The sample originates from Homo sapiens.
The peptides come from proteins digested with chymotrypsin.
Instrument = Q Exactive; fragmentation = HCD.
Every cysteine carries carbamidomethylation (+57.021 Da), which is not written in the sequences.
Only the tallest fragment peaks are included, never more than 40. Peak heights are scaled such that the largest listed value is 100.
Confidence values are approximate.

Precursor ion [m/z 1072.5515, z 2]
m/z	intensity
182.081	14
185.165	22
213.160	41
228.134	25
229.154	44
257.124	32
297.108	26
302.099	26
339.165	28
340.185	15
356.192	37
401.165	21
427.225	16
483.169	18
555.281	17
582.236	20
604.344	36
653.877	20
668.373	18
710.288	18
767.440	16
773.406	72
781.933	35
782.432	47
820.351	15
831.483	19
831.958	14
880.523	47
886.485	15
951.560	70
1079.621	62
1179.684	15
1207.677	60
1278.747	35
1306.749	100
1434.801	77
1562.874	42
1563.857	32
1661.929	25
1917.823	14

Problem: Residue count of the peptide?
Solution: 19 residues long.

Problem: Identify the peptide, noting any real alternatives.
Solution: VLAPTRELAQQVQQVADDY, probability 0.99

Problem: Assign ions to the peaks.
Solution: 1306.749 (b12), 1434.801 (b13), 951.560 (b9), 1079.621 (b10), 1207.677 (b11), 880.523 (b8), 782.432 (b14^2+ isotope), 1562.874 (b14), 213.160 (b2), 356.192 (int QQV), 604.344 (b11^2+), 1278.747 (a12), 781.933 (b14^2+), 257.124 (int QQ), 297.108 (y2), 302.099 (int ADD), 1661.929 (b15), 228.134 (int QV), 185.165 (a2), 401.165 (int VADD), 582.236 (y5), 653.877 (b12^2+), 483.169 (y4), 668.373 (int PTRELA), 767.440 (b7), 820.351 (y7-H2O), 1179.684 (a11), 182.081 (y1)

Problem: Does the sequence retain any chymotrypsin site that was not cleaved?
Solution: The missed-cleavage count is 2, with no cut after L2 and L8.

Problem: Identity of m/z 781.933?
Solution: m/z 781.933 is due to b14^2+, that is, the first 14 residues (VLAPTRELAQQVQQ), charge 2+.